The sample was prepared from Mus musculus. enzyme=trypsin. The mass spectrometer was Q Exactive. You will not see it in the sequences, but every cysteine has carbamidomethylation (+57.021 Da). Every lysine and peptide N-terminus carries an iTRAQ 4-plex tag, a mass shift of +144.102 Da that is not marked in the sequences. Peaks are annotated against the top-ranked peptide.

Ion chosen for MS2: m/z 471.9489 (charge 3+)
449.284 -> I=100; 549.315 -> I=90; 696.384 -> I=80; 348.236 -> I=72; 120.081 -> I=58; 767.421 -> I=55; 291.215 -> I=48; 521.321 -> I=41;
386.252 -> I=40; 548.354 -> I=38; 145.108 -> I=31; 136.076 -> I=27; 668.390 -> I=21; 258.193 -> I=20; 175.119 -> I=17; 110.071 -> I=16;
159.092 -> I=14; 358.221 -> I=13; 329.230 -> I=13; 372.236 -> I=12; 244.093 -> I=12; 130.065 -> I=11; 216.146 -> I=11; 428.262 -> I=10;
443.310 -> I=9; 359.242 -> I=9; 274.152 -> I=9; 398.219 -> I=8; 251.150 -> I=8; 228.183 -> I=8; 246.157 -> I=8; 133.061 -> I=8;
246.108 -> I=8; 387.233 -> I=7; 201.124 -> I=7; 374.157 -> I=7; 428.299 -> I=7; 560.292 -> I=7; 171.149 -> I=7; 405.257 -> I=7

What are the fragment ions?
291.215 y1 +K, 348.236 y2 +G, 449.284 y3 +T, 548.354 y4 +V, 216.146 b1 +A, 329.230 b2 +L, 386.252 b3 +G, 549.315 b4 +Y, 696.384 b5 +F, 767.421 b6 +A, 521.321 a4, 668.390 a5, 201.124 internal VT, 120.081 Imm-F, 136.076 Imm-Y, 145.108 tag ion

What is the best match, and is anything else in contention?
1. ALGYFAVVTGK | almost certain, 99%

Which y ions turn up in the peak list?
y1, y2, y3 and y4.